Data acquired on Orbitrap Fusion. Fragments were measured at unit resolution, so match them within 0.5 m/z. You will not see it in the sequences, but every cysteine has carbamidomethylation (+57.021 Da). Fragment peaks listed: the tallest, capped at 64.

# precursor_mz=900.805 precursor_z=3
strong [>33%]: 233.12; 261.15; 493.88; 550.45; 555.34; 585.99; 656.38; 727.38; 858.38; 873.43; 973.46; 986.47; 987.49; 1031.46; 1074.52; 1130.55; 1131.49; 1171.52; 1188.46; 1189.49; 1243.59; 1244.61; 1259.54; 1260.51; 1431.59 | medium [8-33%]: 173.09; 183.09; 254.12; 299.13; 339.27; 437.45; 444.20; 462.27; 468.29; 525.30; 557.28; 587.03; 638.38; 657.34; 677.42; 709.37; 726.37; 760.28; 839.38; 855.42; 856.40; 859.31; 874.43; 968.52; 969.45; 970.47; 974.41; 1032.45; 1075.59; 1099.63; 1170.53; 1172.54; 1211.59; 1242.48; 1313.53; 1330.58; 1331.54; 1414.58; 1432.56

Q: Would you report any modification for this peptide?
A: Yes, a heavy SILAC label on K26.

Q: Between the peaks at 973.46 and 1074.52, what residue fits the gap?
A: Observed 101.06, residue mass 101.05, matched to threonine (T).

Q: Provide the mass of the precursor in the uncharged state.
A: (m/z − 1.00728) × 3 = 2699.393 Da.

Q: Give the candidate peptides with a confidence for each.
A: FISNPNSIILAVTAANTDMATSEALK(+8.01) (99%)

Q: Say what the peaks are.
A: 233.12 is a2 | 261.15 is b2 | 339.27 is y3 | 437.45 is b8^2+ | 444.20 is b4-H2O | 462.27 is b4 | 468.29 is y4 | 555.34 is y5 | 638.38 is y6-H2O | 656.38 is y6 | 657.34 is y6 13C | 709.37 is y7-H2O | 727.38 is y7 | 760.28 is b7 | 855.42 is b8-H2O or b17-H2O^2+ | 856.40 is b8-NH3 | 858.38 is y8 | 859.31 is y8 13C | 873.43 is b8 | 874.43 is b8 13C | 968.52 is b9-H2O | 969.45 is b9-NH3 | 970.47 is b9-NH3 13C | 973.46 is y9 | 974.41 is y9 13C | 986.47 is b9 | 1074.52 is y10 | 1075.59 is y10 13C | 1099.63 is b10 | 1170.53 is b11 or y11-H2O | 1171.52 is y11-NH3 | 1172.54 is y11-NH3 13C | 1188.46 is y11 | 1189.49 is y11 13C | 1211.59 is y24-H2O^2+ | 1242.48 is y12-NH3 | 1259.54 is y12 | 1260.51 is y12 13C | 1330.58 is y13 | 1331.54 is y13 13C | 1431.59 is y14 | 1432.56 is y14 13C

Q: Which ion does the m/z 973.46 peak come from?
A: m/z 973.46 = y9; the last 9 residues (DMATSEALK), charge 1+.

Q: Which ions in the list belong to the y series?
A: y3, y4, y5, y6, y7, y8, y9, y10, y11, y12, y13 and y14.